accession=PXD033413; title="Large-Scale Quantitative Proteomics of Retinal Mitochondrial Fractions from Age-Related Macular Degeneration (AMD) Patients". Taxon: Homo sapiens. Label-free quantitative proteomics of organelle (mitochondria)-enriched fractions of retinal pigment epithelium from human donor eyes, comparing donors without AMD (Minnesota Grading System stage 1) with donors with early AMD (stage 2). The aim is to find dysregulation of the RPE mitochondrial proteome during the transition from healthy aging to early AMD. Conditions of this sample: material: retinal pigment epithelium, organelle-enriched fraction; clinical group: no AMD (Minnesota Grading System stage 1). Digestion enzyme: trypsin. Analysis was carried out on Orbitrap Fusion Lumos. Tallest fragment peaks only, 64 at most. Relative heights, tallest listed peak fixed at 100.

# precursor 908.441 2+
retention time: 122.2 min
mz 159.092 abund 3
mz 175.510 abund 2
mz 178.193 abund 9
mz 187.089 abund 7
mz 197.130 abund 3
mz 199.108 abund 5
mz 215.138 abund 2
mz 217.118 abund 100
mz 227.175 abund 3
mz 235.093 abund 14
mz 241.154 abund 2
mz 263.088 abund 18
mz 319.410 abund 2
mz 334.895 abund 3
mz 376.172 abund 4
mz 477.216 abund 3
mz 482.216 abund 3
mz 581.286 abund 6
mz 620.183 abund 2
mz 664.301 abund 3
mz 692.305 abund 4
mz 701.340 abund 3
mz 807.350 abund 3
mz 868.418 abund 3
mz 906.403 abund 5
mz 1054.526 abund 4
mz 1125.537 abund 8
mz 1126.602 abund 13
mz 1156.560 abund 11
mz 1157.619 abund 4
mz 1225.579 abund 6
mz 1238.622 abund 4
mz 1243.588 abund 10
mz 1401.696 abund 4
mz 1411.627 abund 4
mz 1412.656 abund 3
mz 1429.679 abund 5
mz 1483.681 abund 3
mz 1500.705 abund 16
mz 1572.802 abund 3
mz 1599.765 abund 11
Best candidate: MMITSQDVLHSWAVPT - very high, 99%
Modified residues: none
Calculated mass: 1814.8695 Da
Share of listed intensity explained: 73%
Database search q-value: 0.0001
Source protein: Cytochrome c oxidase subunit 2 (MT-CO2, P00403)
Organism: Homo sapiens
Precursor neutral mass: 1814.867 Da
Peptide ends: one end was not made by the enzyme
Matched peaks: 217.118 y2; 263.088 b2; 1500.705 b13; 235.093 a2; 1599.765 b14; 1156.560 b10; 1243.588 b11; 1225.579 b11-H2O; 906.403 b8; 1429.679 b12; 199.108 y2-H2O; 1411.627 b12-H2O; 376.172 b3; 692.305 b6; 1483.681 b13-NH3; 1412.656 b12-NH3; 477.216 b4; 807.350 b7; 482.216 int. HSWA; 159.092 W immonium; 197.130 int. VP; 215.138 int. IT